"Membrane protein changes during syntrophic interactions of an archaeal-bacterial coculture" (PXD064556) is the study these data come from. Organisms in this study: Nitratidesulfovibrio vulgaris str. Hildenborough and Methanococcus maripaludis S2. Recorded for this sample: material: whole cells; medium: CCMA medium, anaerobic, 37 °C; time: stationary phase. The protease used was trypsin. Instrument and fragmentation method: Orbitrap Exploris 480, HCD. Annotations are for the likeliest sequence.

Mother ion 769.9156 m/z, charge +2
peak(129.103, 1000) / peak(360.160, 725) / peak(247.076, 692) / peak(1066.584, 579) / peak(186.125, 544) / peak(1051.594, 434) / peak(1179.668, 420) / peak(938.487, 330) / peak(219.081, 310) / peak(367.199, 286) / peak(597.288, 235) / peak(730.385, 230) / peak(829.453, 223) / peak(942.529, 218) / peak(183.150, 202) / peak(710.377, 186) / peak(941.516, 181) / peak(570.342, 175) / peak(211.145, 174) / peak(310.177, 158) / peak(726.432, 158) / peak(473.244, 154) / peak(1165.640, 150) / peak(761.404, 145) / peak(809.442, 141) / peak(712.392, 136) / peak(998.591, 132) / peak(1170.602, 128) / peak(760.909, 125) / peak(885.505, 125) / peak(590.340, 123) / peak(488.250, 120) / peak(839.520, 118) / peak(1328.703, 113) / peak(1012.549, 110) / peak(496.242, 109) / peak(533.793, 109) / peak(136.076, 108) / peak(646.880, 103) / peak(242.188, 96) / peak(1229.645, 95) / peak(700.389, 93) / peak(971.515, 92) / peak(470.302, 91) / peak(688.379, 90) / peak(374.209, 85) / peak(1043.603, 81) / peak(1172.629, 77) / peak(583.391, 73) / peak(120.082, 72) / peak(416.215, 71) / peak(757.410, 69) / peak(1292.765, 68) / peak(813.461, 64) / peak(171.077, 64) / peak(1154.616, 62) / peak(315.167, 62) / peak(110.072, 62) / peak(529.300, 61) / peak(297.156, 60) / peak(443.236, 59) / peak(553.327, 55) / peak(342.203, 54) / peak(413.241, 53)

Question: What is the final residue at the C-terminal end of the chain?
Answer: Residue: tyrosine (Y).

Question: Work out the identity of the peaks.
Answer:
mz,ion
136.08,immonium Y
186.13,int GK
219.08,a2
242.19,int IK
247.08,b2
297.16,int EGK-H2O
310.18,y2
315.17,int EGK
342.20,int EVL
360.16,b3
367.20,y3
416.22,int TEGK
470.30,int IKEV
473.24,b4
496.24,y4
533.79,y9 2+
590.34,y10 2+
597.29,y5
646.88,y11 2+
710.38,y6
712.39,y12 2+
730.39,b6
760.91,precursor-H2O 2+
761.40,precursor-NH3 2+
809.44,y7
829.45,b7
938.49,y8
942.53,b8
1066.58,y9
1154.62,b10-H2O
1172.63,b10
1179.67,y10
1229.65,b11
1292.77,y11

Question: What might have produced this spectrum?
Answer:
  DMIIKEVLTEGKY, probability 99%

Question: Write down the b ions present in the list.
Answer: b2, b3, b4, b6, b7, b8, b10 and b11.

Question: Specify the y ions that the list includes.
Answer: y2, y3, y4, y5, y6, y7, y8, y9, y10, y11 and y12.

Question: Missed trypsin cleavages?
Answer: 2, C-terminal to K5 and K12.